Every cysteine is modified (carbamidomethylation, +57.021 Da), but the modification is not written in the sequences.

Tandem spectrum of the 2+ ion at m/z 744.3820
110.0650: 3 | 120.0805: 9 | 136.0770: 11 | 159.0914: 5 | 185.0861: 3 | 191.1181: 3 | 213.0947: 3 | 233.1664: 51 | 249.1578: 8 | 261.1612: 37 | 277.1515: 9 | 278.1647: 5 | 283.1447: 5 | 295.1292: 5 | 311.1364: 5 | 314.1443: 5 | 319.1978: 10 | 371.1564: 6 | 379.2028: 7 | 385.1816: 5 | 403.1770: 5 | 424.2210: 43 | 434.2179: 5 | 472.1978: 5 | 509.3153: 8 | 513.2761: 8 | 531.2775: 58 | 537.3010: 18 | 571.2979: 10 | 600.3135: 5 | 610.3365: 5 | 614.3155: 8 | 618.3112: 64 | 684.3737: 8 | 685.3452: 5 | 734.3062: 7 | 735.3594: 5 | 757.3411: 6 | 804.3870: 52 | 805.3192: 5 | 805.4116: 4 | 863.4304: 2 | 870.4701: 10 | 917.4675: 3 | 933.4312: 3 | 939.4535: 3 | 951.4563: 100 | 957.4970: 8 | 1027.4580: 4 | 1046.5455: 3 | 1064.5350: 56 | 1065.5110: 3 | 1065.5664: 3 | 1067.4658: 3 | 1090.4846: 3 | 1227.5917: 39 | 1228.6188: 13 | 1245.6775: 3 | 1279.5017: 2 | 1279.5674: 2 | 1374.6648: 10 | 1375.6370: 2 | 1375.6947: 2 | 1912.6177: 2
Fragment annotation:
ion	m/z
y3 +TAK	319.1978
y4 +D	434.2179
y5 +P	531.2775
y6 +S	618.3112
y7 +W	804.3870
y8 +F	951.4563
y9 +I	1064.5350
y10 +Y	1227.5917
y10++	614.3155
y11 +F	1374.6648
b2 +IF	261.1612
b3 +Y	424.2210
b4 +I	537.3010
b5 +F	684.3737
b6 +W	870.4701
b7 +S	957.4970
y5-H2O	513.2761
y8-H2O	933.4312
y9-H2O	1046.5455
a2	233.1664
a4	509.3153
FY-CO internal	283.1447
FY internal	311.1364
immonium F	120.0805
immonium Y	136.0770
immonium W	159.0914
Sequence: IFYIFWSPDTAK
Match probability: 0.99
PTMs: none | Chemical formula: C75H102N14O18 | Cleavages seen: 9 of 11 | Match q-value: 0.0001 | Observed mass: 1486.749 Da

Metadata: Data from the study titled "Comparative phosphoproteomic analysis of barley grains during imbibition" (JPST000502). The proteins had been digested by trypsin. What were the spectra measured on? TripleTOF 5600.